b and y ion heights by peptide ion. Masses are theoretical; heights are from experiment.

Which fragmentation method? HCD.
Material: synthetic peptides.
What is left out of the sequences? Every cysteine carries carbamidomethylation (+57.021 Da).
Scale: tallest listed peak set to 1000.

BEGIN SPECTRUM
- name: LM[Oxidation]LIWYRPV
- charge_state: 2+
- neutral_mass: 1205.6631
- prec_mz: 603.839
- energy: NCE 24
m/z (Th)	Abund	ion
215.1390	140	y2
261.1267	550	b2
371.2401	130	y3
374.2108	540	b3
487.2949	280	b4
496.7729	90	b7(2+)
534.3035	300	y4
545.2993	10	b8(2+)
547.2968	100	y8(2+)
673.3742	80	b5
720.3828	1000	y5
833.4669	450	y6
836.4375	40	b6
946.5509	890	y7
992.5386	140	b7
1093.5863	40	y8
END SPECTRUM

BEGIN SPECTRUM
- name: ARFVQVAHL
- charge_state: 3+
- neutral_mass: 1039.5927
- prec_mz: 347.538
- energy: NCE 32
m/z (Th)	Abund	ion
132.1019	20	y1
228.1455	1000	b2
269.1608	790	y2
340.1979	330	y3
375.2139	650	b3
439.2664	180	y4
474.2823	380	b4
567.3250	20	y5
602.3409	110	b5
701.4093	20	b6
END SPECTRUM

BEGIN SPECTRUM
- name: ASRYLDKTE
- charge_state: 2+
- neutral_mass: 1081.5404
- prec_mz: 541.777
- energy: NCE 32
m/z (Th)	Abund	ion
148.0604	230	y1
159.0764	40	b2
249.1081	580	y2
315.1775	100	b3
377.2031	100	y3
417.7271	70	b7(2+)
468.2509	780	b8(2+)
478.2408	90	b4
492.2300	40	y4
506.2589	40	y8(2+)
591.3250	230	b5
706.3519	1000	b6
834.4468	840	b7
END SPECTRUM

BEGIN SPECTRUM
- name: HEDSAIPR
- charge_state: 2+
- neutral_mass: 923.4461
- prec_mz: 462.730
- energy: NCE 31
m/z (Th)	Abund	ion
175.1190	100	y1
267.1088	570	b2
272.1717	230	y2
382.1357	90	b3
385.2558	50	y3
456.2929	80	y4
469.1678	20	b4
540.2049	90	b5
543.3250	610	y5
653.2889	90	b6
658.3519	990	y6
787.3945	1000	y7
END SPECTRUM

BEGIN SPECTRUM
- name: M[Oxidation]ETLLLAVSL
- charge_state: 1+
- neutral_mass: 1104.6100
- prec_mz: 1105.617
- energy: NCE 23
m/z (Th)	Abund	ion
277.0853	20	b2
378.1329	20	b3
491.2170	70	b4
502.3235	20	y5
604.3011	270	b5
615.4076	40	y6
717.3851	340	b6
788.4222	690	b7
829.5393	10	y8
887.4907	1000	b8
974.5227	320	b9
END SPECTRUM

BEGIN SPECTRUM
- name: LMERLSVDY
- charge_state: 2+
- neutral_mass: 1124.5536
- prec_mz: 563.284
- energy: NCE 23
m/z (Th)	Abund	ion
182.0812	600	y1
245.1318	210	b2
297.1081	870	y2
365.6995	40	b6(2+)
374.1744	20	b3
396.1765	70	y3
415.2336	20	b7(2+)
472.7471	530	b8(2+)
483.2086	40	y4
506.7420	30	y8(2+)
530.2755	60	b4
596.2926	20	y5
643.3596	130	b5
730.3916	240	b6
752.3937	60	y6
829.4600	1000	b7
881.4363	600	y7
944.4870	960	b8
1012.4768	200	y8
END SPECTRUM

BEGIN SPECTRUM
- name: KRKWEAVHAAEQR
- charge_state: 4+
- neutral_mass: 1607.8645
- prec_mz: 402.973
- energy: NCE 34
m/z (Th)	Abund	ion
175.1190	240	y1
252.1323	20	y4(2+)
285.2033	70	b2
287.6508	30	y5(2+)
300.1924	30	b4(2+)
303.1775	650	y2
345.8664	210	b8(3+)
356.1803	330	y6(2+)
364.7137	20	b5(2+)
369.5454	40	b9(3+)
393.2245	20	b10(3+)
400.2323	150	b6(2+)
405.7145	50	y7(2+)
413.2983	60	b3
432.2201	550	y3
449.7665	470	b7(2+)
494.2638	40	y12(3+)
503.2572	1000	y4
505.7543	80	y9(2+)
518.2960	410	b8(2+)
553.8145	40	b9(2+)
574.2944	750	y5
589.3331	30	b10(2+)
598.7940	20	y10(2+)
653.8544	10	b11(2+)
711.3533	140	y6
728.4202	30	b5
799.4573	50	b6
898.5258	40	b7
END SPECTRUM

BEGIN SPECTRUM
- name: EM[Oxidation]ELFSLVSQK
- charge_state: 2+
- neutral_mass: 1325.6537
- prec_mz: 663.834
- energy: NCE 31
m/z (Th)	Abund	ion
147.1128	226	y1
275.1714	129	y2
277.0853	247	b2
362.2034	753	y3
406.1279	151	b3
461.2718	516	y4
519.2119	43	b4
574.3559	215	y5
661.3879	785	y6
808.4564	1000	y7
921.5404	333	y8
1050.5830	441	y9
END SPECTRUM

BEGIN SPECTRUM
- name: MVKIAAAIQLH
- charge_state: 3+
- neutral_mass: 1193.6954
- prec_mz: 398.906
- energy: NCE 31
m/z (Th)	Abund	ion
156.0768	1000	y1
231.1162	70	b2
255.6554	60	y4(2+)
269.1608	240	y2
359.2112	40	b3
397.2194	150	y3
472.2952	40	b4
482.8005	30	y9(2+)
510.3035	150	y4
543.3323	60	b5
581.3406	110	y5
614.3694	70	b6
652.3777	60	y6
685.4066	70	b7
723.4148	90	y7
836.4988	50	y8
END SPECTRUM

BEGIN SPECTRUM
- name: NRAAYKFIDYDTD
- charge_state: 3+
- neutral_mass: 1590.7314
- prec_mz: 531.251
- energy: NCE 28
m/z (Th)	Abund	ion
134.0448	570	y1
235.0925	340	y2
271.1513	30	b2
342.1884	20	b3
350.1194	10	y3
352.6956	20	b6(2+)
413.2256	100	b4
426.2298	110	b7(2+)
482.7718	230	b8(2+)
540.2853	460	b9(2+)
576.2889	240	b5
621.8170	200	b10(2+)
679.3304	1000	b11(2+)
704.3839	110	b6
729.8542	170	b12(2+)
851.4523	30	b7
1079.5632	20	b9
END SPECTRUM

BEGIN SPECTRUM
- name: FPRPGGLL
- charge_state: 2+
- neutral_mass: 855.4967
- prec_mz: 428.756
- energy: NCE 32
m/z (Th)	Abund	ion
132.1019	730	y1
245.1284	20	b2
245.1860	80	y2
306.6663	50	b6(2+)
355.2214	140	y7(2+)
363.2083	30	b7(2+)
401.2296	140	b3
456.2816	110	y5
555.3038	30	b5
612.3253	990	b6
709.4355	1000	y7
725.4093	630	b7
END SPECTRUM

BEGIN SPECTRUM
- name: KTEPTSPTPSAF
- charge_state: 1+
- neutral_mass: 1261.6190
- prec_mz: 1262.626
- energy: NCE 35
m/z (Th)	Abund	ion
166.0863	20	y1
230.1499	30	b2
237.1234	40	y2
324.1554	50	y3
359.1925	120	b3
421.2082	1000	y4
456.2453	70	b4
522.2559	90	y5
557.2930	110	b5
619.3086	420	y6
644.3250	360	b6
706.3406	200	y7
741.3777	60	b7
807.3883	30	y8
842.4254	380	b8
904.4411	380	y9
939.4782	20	b9
1026.5103	50	b10
1033.4836	50	y10
1097.5474	110	b11
1134.5314	10	y11
END SPECTRUM

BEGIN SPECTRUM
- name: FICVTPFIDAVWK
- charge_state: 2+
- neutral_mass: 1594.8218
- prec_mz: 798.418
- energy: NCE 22
m/z (Th)	Abund	ion
147.1128	30	y1
261.1598	270	b2
333.1921	110	y2
421.1904	650	b3
432.2605	20	y3
488.2686	10	y8(2+)
503.2976	40	y4
520.2588	310	b4
538.7924	40	y9(2+)
618.3246	60	y5
621.3065	480	b5
668.3419	900	y11(2+)
718.3593	20	b6
724.8840	50	y12(2+)
731.4086	20	y6
878.4771	20	y7
975.5298	1000	y8
978.5117	20	b8
1076.5775	670	y9
1175.6459	260	y10
1263.6442	30	b11
1335.6765	280	y11
END SPECTRUM

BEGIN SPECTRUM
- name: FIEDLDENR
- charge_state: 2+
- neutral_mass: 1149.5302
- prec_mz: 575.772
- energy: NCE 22
m/z (Th)	Abund	ion
175.1190	10	y1
261.1598	730	b2
289.1619	50	y2
390.2024	120	b3
418.2045	60	y3
445.6961	50	y7(2+)
502.2382	80	y8(2+)
505.2293	90	b4
533.2314	210	y4
618.3134	40	b5
646.3155	110	y5
733.3403	10	b6
761.3424	250	y6
890.3850	1000	y7
1003.4691	40	y8
END SPECTRUM